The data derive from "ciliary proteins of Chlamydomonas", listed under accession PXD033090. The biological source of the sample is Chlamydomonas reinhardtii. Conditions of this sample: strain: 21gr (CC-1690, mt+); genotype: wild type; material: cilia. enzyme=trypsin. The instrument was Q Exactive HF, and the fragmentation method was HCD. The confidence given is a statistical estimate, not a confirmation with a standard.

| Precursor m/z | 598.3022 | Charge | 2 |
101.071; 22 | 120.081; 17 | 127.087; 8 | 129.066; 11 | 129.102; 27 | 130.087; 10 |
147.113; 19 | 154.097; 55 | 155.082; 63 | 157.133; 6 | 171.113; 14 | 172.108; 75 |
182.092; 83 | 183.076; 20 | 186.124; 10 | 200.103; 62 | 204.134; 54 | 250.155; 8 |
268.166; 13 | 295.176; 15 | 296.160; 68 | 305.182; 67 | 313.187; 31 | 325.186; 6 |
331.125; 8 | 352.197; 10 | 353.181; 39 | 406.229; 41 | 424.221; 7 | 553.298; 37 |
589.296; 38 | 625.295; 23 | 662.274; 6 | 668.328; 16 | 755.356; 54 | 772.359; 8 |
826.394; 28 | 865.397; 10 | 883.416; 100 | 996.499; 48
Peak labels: 101.071 = a(1); 120.081 = immonium F; 129.066 = internal GA; 129.102 = y(1)-H2O; 130.087 = y(1)-NH3; 147.113 = y(1); 171.113 = internal LG; 172.108 = a(2); 182.092 = b(2)-H2O; 183.076 = b(2)-NH3; 186.124 = y(2)-H2O; 200.103 = b(2); 204.134 = y(2); 295.176 = b(3)-H2O; 296.160 = b(3)-NH3; 305.182 = y(3); 313.187 = b(3); 331.125 = internal GASD; 352.197 = b(4)-H2O; 353.181 = b(4)-NH3; 406.229 = y(4); 424.221 = b(5)-NH3; 553.298 = y(5); 589.296 = precursor-H2O++; 625.295 = b(7)-H2O; 668.328 = y(6); 755.356 = y(7); 772.359 = b(8)-H2O; 826.394 = y(8); 865.397 = y(9)-H2O; 883.416 = y(9); 996.499 = y(10)
What it could be:
1. QALGASDFTTGK (very strong)
PTMs: none
Molecular formula: C51H82N14O19
Calculated mass: 1194.5881 Da
Cleavages seen: 10 of 11
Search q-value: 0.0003
Precursor neutral mass: 1194.590 Da
Peptide ends: one end was not made by the enzyme
Order taken from the database: Q1-A2